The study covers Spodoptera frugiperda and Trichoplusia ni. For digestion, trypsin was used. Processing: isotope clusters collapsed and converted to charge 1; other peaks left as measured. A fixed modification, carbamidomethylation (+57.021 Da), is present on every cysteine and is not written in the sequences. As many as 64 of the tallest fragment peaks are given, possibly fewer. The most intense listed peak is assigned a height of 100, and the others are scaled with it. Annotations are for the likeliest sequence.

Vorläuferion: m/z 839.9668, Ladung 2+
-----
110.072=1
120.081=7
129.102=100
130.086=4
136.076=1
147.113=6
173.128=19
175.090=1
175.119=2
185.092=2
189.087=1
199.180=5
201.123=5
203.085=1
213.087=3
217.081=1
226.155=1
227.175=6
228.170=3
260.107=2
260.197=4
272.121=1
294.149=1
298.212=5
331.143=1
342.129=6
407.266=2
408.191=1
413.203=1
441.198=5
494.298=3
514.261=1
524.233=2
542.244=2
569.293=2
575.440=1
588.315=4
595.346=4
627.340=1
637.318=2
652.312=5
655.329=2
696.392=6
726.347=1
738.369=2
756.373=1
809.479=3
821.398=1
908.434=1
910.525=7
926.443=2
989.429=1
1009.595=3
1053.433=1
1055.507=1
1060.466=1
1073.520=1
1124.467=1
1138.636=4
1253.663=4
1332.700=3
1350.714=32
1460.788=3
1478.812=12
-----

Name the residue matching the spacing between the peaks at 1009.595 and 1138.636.
The spacing of 129.041 matches glutamate (E), whose residue mass is 129.043.

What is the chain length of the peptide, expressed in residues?
Residues: 15.

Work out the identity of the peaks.
147.11 [y1 +K]; 260.20 [y2 +L]; 407.27 [y3 +F]; 494.30 [y4 +S]; 595.35 [y5 +T]; 696.39 [y6 +T]; 809.48 [y7 +L]; 910.53 [y8 +T]; 1009.60 [y9 +V]; 1138.64 [y10 +E]; 1253.66 [y11 +D]; 627.34 [y11^2]; 1350.71 [y12 +P]; 1478.81 [y13 +K]; 201.12 [b2 +TV]; 129.10 [y1-18]; 130.09 [y1-17]; 1332.70 [y12-18]; 173.13 [a2]; 185.09 [internal PD-28]; 189.09 [internal TS]; 213.09 [internal PD]; 226.16 [internal KP]; 228.17 [internal VK]; 342.13 [internal PDE]; 441.20 [internal PDEV]; 542.24 [internal PDEVT]; 655.33 [internal PDEVTL]; 120.08 [imm(F)]

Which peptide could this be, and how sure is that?
TVKPDEVTLTTSFLK
Estimated confidence: confident, 99%

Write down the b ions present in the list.
b2.

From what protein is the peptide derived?
Small ribosomal subunit protein mS29 (LOC118281813, A0A9R0DKL5, Spodoptera frugiperda), residues 258 to 272.